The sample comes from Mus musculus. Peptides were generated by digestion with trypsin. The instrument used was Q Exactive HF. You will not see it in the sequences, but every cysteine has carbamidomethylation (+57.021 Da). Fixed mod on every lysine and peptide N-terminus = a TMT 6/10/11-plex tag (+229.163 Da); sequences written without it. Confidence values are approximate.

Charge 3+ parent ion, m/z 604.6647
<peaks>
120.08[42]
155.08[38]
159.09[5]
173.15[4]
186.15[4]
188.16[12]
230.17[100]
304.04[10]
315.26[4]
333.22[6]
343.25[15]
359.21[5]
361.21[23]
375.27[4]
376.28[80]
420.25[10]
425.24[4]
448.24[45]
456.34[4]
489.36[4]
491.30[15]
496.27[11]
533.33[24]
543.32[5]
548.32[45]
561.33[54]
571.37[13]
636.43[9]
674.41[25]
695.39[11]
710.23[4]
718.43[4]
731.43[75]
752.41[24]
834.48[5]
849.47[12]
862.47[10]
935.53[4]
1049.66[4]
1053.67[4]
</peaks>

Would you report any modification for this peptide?
No, none.

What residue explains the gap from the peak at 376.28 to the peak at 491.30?
Observed difference: 115.02. Matching residue: aspartate (D). Residue mass: 115.03.

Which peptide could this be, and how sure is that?
MSILGMTPGFGDK
Probability: 0.99

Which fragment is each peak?
120.08 [F immonium] | 155.08 [int PG] | 230.17 [intact tag] | 333.22 [a1] | 361.21 [b1] | 376.28 [y1] | 420.25 [a2] | 425.24 [y6++] | 448.24 [b2] | 491.30 [y2] | 533.33 [a3] | 543.32 [b3-H2O] | 548.32 [y3] | 561.33 [b3] | 674.41 [b4] | 695.39 [y4] | 731.43 [b5] | 752.41 [y5] | 834.48 [a6] | 849.47 [y6] | 862.47 [b6]